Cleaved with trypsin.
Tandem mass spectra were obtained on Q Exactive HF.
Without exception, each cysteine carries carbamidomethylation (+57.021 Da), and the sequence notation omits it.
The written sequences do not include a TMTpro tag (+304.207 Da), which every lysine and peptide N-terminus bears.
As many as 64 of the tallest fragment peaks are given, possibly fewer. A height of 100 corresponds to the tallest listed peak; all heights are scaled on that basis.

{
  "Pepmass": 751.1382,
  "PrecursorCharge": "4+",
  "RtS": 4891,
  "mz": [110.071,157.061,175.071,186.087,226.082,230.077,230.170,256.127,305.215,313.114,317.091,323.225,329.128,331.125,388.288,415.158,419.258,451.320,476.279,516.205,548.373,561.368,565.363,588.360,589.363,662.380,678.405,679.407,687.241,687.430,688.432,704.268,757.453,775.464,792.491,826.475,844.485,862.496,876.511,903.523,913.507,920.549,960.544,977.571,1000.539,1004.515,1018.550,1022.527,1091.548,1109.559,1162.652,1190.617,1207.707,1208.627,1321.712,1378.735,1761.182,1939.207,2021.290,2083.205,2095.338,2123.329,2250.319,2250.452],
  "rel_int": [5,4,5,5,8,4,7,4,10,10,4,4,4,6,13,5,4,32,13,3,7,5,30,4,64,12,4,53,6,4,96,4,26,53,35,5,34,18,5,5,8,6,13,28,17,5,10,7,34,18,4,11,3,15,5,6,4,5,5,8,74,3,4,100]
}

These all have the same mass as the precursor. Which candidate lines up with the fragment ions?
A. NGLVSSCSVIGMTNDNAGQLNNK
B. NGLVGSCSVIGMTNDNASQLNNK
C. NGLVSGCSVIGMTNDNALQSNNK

Candidate A: NGLVSSCSVIGMTNDNAGQLNNK.

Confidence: 0.99
Matched peaks: internal-SS-H2O = 157.06 | internal-SS = 175.07 | internal-NA = 186.09 | internal-ND = 230.08 | whole tag = 305.22 | internal-TND-H2O = 313.11 | internal-TND = 331.13 | internal-NDNA = 415.16 | b1 = 419.26 | y1 = 451.32 | b2 = 476.28 | a3 = 561.37 | y2 = 565.36 | b3 = 589.36 | y3-NH3 = 662.38 | y3 = 679.41 | b4 = 688.43 | b5-H2O = 757.45 | b5 = 775.46 | y4 = 792.49 | b6-H2O = 844.49 | b6 = 862.50 | y5-NH3 = 903.52 | y5 = 920.55 | y6-NH3 = 960.54 | y6 = 977.57 | b7-H2O = 1004.52 | b7 = 1022.53 | b8-H2O = 1091.55 | b8 = 1109.56 | y8 = 1162.65 | b9-H2O = 1190.62 | b9 = 1208.63 | b10 = 1321.71 | b11 = 1378.74